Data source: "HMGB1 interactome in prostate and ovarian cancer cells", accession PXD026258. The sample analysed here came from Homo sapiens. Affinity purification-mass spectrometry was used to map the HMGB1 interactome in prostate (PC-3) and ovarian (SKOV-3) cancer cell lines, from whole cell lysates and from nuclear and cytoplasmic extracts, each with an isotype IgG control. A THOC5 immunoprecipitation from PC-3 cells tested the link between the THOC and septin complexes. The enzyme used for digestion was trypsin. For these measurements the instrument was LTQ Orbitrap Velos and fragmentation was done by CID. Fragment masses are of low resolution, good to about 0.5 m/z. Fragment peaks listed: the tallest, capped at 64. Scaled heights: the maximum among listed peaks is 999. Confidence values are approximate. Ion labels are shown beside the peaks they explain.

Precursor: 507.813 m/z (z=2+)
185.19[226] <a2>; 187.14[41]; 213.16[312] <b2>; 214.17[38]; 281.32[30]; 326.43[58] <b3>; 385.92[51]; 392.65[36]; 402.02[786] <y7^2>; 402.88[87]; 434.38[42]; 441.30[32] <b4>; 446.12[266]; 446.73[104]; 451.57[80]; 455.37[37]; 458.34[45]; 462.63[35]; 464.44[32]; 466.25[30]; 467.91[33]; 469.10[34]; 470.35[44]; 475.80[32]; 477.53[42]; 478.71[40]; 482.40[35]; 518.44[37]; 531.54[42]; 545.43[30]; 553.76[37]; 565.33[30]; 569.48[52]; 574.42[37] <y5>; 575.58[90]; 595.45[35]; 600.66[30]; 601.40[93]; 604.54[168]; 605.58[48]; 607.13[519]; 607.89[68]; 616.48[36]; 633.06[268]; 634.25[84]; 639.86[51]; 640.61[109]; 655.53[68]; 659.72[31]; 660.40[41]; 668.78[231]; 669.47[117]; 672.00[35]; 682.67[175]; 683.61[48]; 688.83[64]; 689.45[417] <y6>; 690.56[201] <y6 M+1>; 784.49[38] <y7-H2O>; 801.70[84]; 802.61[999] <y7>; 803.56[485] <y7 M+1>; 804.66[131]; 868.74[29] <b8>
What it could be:
  VLLDGKEIK: 60%
  something else: 40%
Measured neutral mass: 1013.611 Da